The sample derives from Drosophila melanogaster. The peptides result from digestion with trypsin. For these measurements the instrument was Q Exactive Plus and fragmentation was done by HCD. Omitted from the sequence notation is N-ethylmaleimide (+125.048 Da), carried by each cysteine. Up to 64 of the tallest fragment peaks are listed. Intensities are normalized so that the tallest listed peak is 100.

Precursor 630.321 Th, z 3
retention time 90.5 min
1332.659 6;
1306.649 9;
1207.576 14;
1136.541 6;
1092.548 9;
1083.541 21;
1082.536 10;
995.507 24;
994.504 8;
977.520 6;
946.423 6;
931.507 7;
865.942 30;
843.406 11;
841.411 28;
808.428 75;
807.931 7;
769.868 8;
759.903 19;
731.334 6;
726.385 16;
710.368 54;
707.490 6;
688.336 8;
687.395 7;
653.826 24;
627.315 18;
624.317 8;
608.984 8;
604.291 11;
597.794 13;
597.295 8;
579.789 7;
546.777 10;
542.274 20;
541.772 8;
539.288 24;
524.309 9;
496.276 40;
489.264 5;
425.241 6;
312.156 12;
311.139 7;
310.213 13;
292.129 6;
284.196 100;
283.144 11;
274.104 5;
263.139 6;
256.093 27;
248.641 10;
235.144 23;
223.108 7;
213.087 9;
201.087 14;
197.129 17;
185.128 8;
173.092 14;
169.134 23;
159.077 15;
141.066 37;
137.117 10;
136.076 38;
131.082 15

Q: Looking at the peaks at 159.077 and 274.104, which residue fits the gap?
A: For a gap of 115.027, the match is aspartate (D), with residue mass 115.027.

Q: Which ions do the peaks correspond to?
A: 185.128 = y1 | 284.196 = y2 | 496.276 = y4 | 248.641 = y4^2 | 627.315 = y5 | 726.385 = y6 | 841.411 = y7 | 977.520 = y8 | 489.264 = y8^2 | 1092.548 = y9 | 546.777 = y9^2 | 1207.576 = y10 | 604.291 = y10^2 | 1306.649 = y11 | 653.826 = y11^2 | 710.368 = y12^2 | 759.903 = y13^2 | 808.428 = y14^2 | 539.288 = y14^3 | 865.942 = y15^2 | 159.077 = b2 | 274.104 = b3 | 141.066 = b2-18 | 256.093 = b3-18 | 688.336 = b13-18^2 | 131.082 = a2 | 624.317 = precursor-18^3 | 169.134 = internal-PV-28 | 197.129 = internal-PV | 213.087 = internal-DP | 310.213 = internal-PVL | 312.156 = internal-DPV | 425.241 = internal-DPVL | 524.309 = internal-PVLVD

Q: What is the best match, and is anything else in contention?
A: GTDPVLVDDK(+8.01)DVMPDVR(+10.01)
P(correct): 99%